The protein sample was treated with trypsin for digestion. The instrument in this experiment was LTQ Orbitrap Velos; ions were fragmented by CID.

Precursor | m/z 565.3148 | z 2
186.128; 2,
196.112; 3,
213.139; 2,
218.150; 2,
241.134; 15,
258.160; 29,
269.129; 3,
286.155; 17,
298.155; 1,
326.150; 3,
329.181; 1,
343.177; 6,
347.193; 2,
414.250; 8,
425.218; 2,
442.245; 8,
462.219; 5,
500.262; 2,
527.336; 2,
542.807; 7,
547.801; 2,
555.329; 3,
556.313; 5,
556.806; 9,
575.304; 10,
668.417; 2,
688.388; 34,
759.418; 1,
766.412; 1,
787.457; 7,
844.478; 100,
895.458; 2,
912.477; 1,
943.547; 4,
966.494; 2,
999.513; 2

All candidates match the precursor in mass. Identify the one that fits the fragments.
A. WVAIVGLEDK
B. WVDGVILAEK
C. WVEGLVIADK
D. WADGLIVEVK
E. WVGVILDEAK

E fits best. Count of matched b and y ions: 3 for A, 4 for B, 3 for C, 1 for D and 14 for E.

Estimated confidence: very high
Assigned peaks:
218.150,y2+
258.160,a2+
286.155,b2+
329.181,y3-H2O+
343.177,b3+
347.193,y3+
414.250,a4+
442.245,b4+
462.219,y4+
527.336,a5+
555.329,b5+
556.313,p-H2O++
556.806,p-NH3++
575.304,y5+
668.417,b6+
688.388,y6+
787.457,y7+
844.478,y8+
912.477,b8+
943.547,y9+